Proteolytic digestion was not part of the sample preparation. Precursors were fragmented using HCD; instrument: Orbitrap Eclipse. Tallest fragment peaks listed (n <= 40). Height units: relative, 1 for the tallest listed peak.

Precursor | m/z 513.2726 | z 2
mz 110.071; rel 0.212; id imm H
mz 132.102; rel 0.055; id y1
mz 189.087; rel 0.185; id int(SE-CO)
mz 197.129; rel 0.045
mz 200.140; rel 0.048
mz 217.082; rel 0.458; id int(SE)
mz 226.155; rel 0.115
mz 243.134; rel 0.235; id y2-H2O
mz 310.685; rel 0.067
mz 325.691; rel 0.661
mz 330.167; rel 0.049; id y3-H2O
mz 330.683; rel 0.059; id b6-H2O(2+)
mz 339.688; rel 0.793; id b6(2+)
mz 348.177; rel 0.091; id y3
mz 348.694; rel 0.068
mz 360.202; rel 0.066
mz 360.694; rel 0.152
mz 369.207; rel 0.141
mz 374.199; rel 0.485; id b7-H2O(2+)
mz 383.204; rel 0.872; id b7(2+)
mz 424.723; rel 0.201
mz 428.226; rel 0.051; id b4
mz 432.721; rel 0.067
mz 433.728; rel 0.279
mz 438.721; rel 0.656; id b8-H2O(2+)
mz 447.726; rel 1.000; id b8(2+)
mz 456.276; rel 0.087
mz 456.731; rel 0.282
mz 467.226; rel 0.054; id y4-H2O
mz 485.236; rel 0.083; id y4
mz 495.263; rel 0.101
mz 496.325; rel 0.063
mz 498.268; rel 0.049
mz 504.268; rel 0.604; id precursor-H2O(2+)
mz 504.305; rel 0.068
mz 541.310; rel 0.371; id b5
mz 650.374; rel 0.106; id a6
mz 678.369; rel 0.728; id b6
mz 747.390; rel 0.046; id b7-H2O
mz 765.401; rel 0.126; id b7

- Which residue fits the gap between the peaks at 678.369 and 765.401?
  The peaks are 87.032 apart, matching serine (S) with residue mass 87.032.

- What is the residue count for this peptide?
  9 amino acid residues.

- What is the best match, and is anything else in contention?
  SPRSLHSEL
Confidence in the match: 99%

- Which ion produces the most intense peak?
  m/z 447.726 is labelled b8(2+), which refers to the first 8 residues (SPRSLHSE), charge 2+.

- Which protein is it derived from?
  E3 ubiquitin-protein ligase RING1 (RING1, Q06587), residues 38 to 46 (shared; other genes: 1).